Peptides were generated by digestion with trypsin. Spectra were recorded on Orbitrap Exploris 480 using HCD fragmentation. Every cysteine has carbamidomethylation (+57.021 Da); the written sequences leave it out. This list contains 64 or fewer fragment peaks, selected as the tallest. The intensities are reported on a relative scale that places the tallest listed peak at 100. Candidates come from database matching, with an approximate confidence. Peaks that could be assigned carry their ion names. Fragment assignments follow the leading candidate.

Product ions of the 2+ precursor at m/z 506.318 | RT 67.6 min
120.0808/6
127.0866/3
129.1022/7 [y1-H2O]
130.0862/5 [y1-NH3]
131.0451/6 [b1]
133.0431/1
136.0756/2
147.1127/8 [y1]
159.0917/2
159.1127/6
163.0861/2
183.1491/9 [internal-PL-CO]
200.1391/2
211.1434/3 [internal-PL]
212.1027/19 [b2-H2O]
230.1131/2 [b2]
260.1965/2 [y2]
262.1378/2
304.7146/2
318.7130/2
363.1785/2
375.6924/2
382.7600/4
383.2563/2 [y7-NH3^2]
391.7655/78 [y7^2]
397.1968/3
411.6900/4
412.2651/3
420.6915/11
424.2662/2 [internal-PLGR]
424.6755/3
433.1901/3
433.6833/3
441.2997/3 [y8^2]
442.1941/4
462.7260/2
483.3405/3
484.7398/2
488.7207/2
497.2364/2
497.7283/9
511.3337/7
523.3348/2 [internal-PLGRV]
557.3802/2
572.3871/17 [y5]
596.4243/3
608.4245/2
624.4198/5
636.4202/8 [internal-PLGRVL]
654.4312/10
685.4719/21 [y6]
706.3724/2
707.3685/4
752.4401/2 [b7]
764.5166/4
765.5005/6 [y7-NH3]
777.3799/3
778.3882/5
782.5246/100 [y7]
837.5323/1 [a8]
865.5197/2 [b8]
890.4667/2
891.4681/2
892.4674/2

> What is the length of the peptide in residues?
The peptide has 9 residues.

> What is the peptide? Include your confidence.
[+43.0058]-SVPLGRVLK (confidence 85%); else something else (confidence 15%)

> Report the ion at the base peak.
m/z 782.5246 is due to y7, that is, the last 7 residues (PLGRVLK), charge 1+.

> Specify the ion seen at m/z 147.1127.
Identity of m/z 147.1127: y1 - the last residue (K), charge 1+.